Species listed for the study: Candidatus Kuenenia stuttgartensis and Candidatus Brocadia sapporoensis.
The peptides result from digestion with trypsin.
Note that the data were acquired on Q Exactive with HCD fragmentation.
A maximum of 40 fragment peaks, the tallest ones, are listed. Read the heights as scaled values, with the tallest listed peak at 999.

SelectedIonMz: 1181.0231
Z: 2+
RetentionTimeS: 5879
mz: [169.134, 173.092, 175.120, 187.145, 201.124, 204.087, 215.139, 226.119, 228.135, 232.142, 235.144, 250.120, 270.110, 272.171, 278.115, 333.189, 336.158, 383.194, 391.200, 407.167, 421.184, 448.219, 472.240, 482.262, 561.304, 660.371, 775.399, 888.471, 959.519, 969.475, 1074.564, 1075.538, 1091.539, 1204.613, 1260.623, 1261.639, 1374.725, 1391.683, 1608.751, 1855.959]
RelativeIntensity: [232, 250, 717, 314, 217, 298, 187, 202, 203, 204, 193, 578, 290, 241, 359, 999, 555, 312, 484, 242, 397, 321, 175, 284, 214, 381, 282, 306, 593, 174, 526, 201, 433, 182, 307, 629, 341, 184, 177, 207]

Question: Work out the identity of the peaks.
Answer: 175.120 is y1, 232.142 is y2, 333.189 is y3, 448.219 is y4, 561.304 is y5, 660.371 is y6, 775.399 is y7, 959.519 is y9, 1260.623 is y11, 1391.683 is y12, 173.092 is b2, 336.158 is b3

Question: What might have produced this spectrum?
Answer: {"TAYVAC[Carbamidomethyl]SGC[Carbamidomethyl]MWN[Deamidated]AIDVIDTGR": 0.99}